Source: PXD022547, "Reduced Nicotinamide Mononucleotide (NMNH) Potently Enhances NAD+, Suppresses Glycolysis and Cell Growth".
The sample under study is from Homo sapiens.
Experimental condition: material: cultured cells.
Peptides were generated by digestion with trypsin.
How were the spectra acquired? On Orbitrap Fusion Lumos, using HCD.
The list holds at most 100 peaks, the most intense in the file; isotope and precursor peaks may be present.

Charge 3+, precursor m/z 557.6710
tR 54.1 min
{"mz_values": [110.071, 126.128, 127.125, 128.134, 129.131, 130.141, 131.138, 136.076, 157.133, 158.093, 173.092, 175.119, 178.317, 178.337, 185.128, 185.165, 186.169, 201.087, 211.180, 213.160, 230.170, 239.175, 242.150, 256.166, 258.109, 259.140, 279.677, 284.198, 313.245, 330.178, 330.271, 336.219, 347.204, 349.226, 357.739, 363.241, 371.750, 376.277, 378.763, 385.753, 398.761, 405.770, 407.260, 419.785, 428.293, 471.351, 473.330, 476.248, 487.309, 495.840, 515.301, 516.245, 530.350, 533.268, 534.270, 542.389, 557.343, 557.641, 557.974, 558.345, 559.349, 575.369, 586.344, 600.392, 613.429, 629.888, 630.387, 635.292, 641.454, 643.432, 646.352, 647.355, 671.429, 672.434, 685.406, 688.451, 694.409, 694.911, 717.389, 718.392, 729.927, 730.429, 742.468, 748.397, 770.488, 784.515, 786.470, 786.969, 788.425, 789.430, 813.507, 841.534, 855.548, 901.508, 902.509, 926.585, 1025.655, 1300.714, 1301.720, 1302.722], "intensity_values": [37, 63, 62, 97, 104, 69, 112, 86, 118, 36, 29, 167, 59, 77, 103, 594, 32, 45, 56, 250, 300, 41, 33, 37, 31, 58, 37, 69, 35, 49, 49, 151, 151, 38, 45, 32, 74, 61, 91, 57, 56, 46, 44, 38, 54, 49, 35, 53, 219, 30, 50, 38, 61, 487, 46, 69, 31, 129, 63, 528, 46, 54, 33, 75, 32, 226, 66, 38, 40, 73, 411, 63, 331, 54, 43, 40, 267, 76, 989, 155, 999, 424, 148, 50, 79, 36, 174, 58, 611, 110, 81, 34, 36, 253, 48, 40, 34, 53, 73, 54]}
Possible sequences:
* VLAEK[TMT6plex]LAAIGEATR (confidence 99%)
Mass error: -1.1 ppm
Intensity explained: 79%
Source protein: Plectin (PLEC, Q15149)
Measured neutral mass: 1669.991 Da
Order not shown by the fragments: A12-T13
Peak annotations:
126.128,tag reporter
127.125,tag reporter
128.134,tag reporter
129.131,tag reporter
130.141,tag reporter
131.138,tag reporter
157.133,internal-LA-28
158.093,y1-17
173.092,internal-AT
175.119,y1
185.128,internal-LA
185.165,a2
186.169,a2 iso1
201.087,internal-AE
213.160,b2
230.170,whole tag
242.150,internal-AIG
256.166,internal-LAA
258.109,internal-GEA
259.140,y2-17
284.198,b3
330.178,y3-17
347.204,y3
385.753,b5^2
471.351,internal-K[TMT6plex]L
476.248,y4
487.309,internal-EK[TMT6plex]
516.245,y5-17
533.268,y5
534.270,y5 iso1
542.389,internal-K[TMT6plex]LA
558.345,internal-AEK[TMT6plex]
559.349,internal-AEK[TMT6plex] iso1
600.392,internal-EK[TMT6plex]L
629.888,y10^2
630.387,y10^2 iso1
646.352,y6
647.355,y6 iso1
671.429,internal-LAEK[TMT6plex]
672.434,internal-LAEK[TMT6plex] iso1
685.406,y11-18^2
694.409,y11^2
694.911,y11^2 iso1
717.389,y7
718.392,y7 iso1
729.927,y12^2
730.429,y12^2 iso1
786.470,y13^2
786.969,y13^2 iso1
788.425,y8
789.430,y8 iso1
901.508,y9
902.509,y9 iso1
1025.655,b8